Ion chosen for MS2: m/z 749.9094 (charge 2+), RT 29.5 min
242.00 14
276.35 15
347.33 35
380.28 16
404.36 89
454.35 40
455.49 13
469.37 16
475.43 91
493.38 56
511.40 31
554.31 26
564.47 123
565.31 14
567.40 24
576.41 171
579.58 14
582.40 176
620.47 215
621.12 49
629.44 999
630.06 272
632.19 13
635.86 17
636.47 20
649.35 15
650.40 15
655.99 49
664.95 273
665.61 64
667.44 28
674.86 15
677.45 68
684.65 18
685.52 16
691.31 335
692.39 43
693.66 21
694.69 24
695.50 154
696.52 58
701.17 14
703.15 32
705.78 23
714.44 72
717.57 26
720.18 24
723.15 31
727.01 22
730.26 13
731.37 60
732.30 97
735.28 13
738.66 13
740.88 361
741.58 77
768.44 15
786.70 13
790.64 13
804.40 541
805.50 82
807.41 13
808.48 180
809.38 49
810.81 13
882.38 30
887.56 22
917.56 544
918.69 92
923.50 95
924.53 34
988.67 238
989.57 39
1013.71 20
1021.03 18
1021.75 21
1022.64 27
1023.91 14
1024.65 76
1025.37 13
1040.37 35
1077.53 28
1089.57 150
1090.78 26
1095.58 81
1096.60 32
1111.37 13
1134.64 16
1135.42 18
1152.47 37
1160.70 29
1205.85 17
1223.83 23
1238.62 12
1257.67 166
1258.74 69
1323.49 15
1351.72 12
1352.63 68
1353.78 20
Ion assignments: 347.33 y3 +AEK; 404.36 y4 +G; 475.43 y5 +A; 576.41 y6 +T; 691.31 y7 +D; 804.40 y8 +I; 917.56 y9 +I; 988.67 y10 +A; 1089.57 y11 +T; 1160.70 y12 +A; 1257.67 y13 +P; 629.44 y13^2+; 664.95 y14^2+ +A; 693.66 y15^2+ +G; 511.40 b6; 582.40 b7 +A; 695.50 b8 +I; 808.48 b9 +I; 923.50 b10 +D; 1024.65 b11 +T; 1095.58 b12 +A; 1223.83 b14 +GA; 1352.63 b15 +E; 620.47 y13-18^2+; 493.38 b6-18; 564.47 b7-18; 677.45 b8-18; 1077.53 b12-18; 554.31 a7; 667.44 a8; 740.88 precursor-18^2+; 565.31 b7-18 13C; 692.39 y7 13C; 696.52 b8 13C; 805.50 y8 13C; 809.38 b9 13C; 918.69 y9 13C; 924.53 b10 13C; 989.57 y10 13C; 1096.60 b12 13C; 1258.74 y13 13C; 1353.78 b15 13C
Best match: IGAPATAIIDTAGAEK
Estimated probability: 0.99
Not ruled out: none in contention
Calculated monoisotopic mass: 1497.8039 Da
Error: +0.2 ppm
Matched intensity: 78%
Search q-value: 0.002
Neutral mass: 1497.804 Da

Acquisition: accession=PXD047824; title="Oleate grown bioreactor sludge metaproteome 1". Shotgun metaproteomics and 16S rRNA gene sequencing were used to identify pathways and key microorganisms in anaerobic conversion of long-chain fatty acids by bioreactor sludge communities. Communities degrading saturated (stearate) and unsaturated (oleate) fatty acids were compared; this dataset holds gel fractions of the oleate-grown sludge. Sample details: organism: bioreactor sludge microbial community; material: anaerobic bioreactor sludge; treatment: oleate (C18:1); medium: oleate; extract: SDS-PAGE gel fraction, trypsin digest; method: nanoLC-MS/MS, LTQ-Orbitrap. The proteins underwent trypsin digestion. The spectra were recorded with CID fragmentation. Fragment tolerance: 0.5 m/z.